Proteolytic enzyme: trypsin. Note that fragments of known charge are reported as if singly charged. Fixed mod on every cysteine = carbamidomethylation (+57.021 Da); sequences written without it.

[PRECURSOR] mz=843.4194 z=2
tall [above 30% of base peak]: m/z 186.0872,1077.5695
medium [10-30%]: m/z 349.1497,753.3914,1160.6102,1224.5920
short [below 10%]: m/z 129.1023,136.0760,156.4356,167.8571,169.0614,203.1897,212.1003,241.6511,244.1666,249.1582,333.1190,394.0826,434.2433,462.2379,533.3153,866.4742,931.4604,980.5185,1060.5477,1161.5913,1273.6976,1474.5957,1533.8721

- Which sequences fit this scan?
  1. GQYLM(+15.99)PNIGYGSNKK, probability 99%

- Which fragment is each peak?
    129.10 y1-H2O
  136.08 imm Y
  169.06 b2-NH3
  186.09 b2
  349.15 b3
  434.24 a4
  462.24 b4
  753.39 y7
  866.47 y8
  980.52 y9
  1060.55 y10-NH3
  1077.57 y10
  1160.61 y11-CH4SO
  1224.59 y11
  1273.70 y12-CH4SO

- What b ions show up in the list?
  b2, b3 and b4.